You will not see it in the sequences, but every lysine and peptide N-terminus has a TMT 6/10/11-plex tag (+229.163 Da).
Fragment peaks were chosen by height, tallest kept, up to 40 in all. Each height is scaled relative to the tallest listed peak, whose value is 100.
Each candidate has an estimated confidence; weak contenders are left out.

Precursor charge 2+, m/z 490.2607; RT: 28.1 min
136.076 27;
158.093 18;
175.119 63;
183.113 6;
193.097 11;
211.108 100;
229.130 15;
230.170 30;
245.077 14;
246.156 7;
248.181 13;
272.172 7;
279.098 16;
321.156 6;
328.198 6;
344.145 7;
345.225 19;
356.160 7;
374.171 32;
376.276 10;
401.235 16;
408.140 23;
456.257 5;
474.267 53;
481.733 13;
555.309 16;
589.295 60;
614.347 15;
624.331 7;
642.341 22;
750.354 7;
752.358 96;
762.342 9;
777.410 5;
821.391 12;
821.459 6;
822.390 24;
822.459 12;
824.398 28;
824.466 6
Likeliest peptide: GGGPGSYR
Conf.: near certain
PTMs: only the fixed ones | Formula: C39[13C]4H67N12[15N]O13 | Theoretical neutral mass: 978.5086 Da | Explained intensity: 26% | Backbone bonds with an ion: 4 of 7 | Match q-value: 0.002 | Species: Drosophila melanogaster | Measured neutral mass: 978.507 Da | Residues the ladder does not order: G1-G3, P4-G5
Interpreted peaks:
- imm. Y, 136.076
- y1-NH3, 158.093
- y1, 175.119
- intact tag, 230.170
- y2-NH3, 321.156
- b3, 401.235
- b5, 555.309
- a6, 614.347
- b6-H2O, 624.331
- b6, 642.341

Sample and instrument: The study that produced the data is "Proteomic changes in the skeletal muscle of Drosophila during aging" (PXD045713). The analysed material came from Drosophila melanogaster. Sample conditions: run type: fraction series; strain: w1118; material: thorax (skeletal muscle), male; mixed conditions: age 1 week and 8 weeks; fraction: 8. Enzyme: trypsin. Instrument used: Orbitrap Fusion. Fragmentation used: HCD.